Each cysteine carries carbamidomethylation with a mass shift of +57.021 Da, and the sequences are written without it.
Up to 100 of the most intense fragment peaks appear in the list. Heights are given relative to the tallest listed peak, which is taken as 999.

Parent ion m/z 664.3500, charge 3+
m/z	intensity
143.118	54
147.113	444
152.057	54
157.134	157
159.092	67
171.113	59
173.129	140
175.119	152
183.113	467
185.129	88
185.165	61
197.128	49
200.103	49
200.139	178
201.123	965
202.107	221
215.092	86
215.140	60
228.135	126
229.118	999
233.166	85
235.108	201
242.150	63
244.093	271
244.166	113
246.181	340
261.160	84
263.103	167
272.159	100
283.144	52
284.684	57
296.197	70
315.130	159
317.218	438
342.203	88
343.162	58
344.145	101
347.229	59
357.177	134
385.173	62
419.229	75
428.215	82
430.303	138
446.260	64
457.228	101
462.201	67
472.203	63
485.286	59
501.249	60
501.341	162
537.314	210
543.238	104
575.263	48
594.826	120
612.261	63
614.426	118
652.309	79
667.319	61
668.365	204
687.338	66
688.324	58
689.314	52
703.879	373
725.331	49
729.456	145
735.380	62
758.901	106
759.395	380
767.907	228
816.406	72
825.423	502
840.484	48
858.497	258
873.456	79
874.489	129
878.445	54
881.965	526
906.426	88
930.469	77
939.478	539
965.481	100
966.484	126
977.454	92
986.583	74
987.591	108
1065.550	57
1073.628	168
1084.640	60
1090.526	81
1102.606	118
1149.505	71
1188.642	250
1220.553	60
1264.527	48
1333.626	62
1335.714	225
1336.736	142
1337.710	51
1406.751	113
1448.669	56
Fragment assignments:
  147.113 y1
  246.181 y2
  317.218 y3
  430.303 y4
  501.341 y5
  614.426 y6
  729.456 y7
  858.497 y8
  986.583 y9
  1073.628 y10
  537.314 y10(2+)
  1188.642 y11
  594.826 y11(2+)
  1335.714 y12
  668.365 y12(2+)
  1406.751 y13
  703.879 y13(2+)
  767.907 y14(2+)
  825.423 y15(2+)
  881.965 y16(2+)
  939.478 y17(2+)
  229.118 b2
  342.203 b3
  457.228 b4
  689.314 b12(2+)
  840.484 y8-H2O
  485.286 y9-NH3(2+)
  758.901 y14-H2O(2+)
  759.395 y14-NH3(2+)
  873.456 y16-NH3(2+)
  930.469 y17-H2O(2+)
  201.123 a2
  143.118 internal-AV-CO
  157.134 internal-IA-CO
  171.113 internal-AV
  185.129 internal-IA
  200.103 internal-QA
  235.108 internal-FD-CO
  244.093 internal-DQ
  263.103 internal-FD
  315.130 internal-DQA
  344.145 internal-DLD
  357.177 internal-LDQ
  428.215 internal-LDQA
  462.201 internal-DQAF
  472.203 internal-DLDQ
Candidate sequences: {"LDLDQAFDSKEDIAIAVK": "99%"}
PTMs: none | Elemental formula: C88H143N21O31 | Calculated mass: 1990.0259 Da | Precursor error: +1.1 ppm | Explained intensity: 68% | Backbone bonds with an ion: 17 of 17 | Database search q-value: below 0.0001 | Taxon: Ectocarpus siliculosus | Observed mass: 1990.028 Da | Order not fixed by the main ion series: none

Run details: The sample analysed here came from Ectocarpus siliculosus. Recorded for this sample: strain: Ec32; material: histones from isolated nuclei; extract: acid-extracted histones, SDS-PAGE gel band, protease digest. Protein digestion was performed with trypsin. For these measurements the instrument was Q Exactive HF-X and fragmentation was done by HCD.